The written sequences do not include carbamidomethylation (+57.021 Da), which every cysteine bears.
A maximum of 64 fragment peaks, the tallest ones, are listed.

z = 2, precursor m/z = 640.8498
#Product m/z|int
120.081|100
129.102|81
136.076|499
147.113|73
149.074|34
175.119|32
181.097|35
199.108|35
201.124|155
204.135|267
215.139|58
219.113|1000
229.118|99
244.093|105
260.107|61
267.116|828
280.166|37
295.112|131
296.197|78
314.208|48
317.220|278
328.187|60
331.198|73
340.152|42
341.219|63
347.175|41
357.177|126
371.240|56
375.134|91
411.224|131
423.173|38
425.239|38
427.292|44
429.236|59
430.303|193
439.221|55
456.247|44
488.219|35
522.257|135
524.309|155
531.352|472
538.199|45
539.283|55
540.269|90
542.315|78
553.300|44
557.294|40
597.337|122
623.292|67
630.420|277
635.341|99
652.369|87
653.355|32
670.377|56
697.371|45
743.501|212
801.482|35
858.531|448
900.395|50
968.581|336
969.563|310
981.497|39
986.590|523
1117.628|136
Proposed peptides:
1) YMQDLVTLLGK [99%]
Mods: none | Elemental formula: C58H97N13O17S | Precursor mass error: +0.3 ppm | Matched intensity: 67% | Residues the ladder does not order: none
Ion assignments:
y1+	147.113
y2+	204.135
y3+	317.220
y4+	430.303
y5+	531.352
y6+	630.420
y7+	743.501
y8+	858.531
y9+	986.590
y10+	1117.628
b2+	295.112
b3+	423.173
b4+	538.199
y1-H2O+	129.102
y9-H2O+	968.581
y9-NH3+	969.563
a2+	267.116
internal-VT	201.124
internal-TL	215.139
internal-DL	229.118
internal-QD	244.093
internal-MQ	260.107
internal-LVT-H2O	296.197
internal-LVT	314.208
internal-DLV	328.187
internal-QDL	357.177
internal-MQD	375.134
internal-LVTL	427.292
internal-DLVT	429.236
internal-QDLV	456.247
internal-MQDL	488.219
immonium Y	136.076

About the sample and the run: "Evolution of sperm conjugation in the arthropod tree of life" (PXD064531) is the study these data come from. The sample: organism: Cuerna striata; material: spermatostyles (pooled from several males); extract: SDS-PAGE gel slice, in-gel tryptic digest; fraction: gel slice 2. Digestion enzyme: trypsin. Tandem mass spectra were obtained on Orbitrap Fusion Lumos.